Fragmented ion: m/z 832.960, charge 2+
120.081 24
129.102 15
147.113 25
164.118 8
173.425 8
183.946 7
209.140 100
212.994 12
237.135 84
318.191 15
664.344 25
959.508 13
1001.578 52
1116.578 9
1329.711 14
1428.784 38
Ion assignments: 147.11 -> y1 +K | 1001.58 -> y10 | 1329.71 -> y14 | 1428.78 -> y15 +V | 237.14 -> b2 +HV | 664.34 -> b7 | 1116.58 -> b12 | 129.10 -> y1-H2O | 318.19 -> b3-H2O | 209.14 -> a2 | 120.08 -> imm. F
Best hit: HVVGGVDPQGVALAAFK, probability 0.90
Mods: none; Molecular formula: C76H121N21O21; Intensity explained: 89%; Bonds covered: 5 of 16; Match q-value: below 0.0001; Observed mass: 1663.905 Da; Stretches of unproven order: H1-V2, G4-D7, P8-A12, L13-F16

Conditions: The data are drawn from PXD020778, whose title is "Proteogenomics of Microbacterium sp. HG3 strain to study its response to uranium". Material from Microbacterium sp. was analysed. Recorded for this sample: strain: HG3. Protein cleavage by trypsin. Mass spectrometer: Q Exactive HF.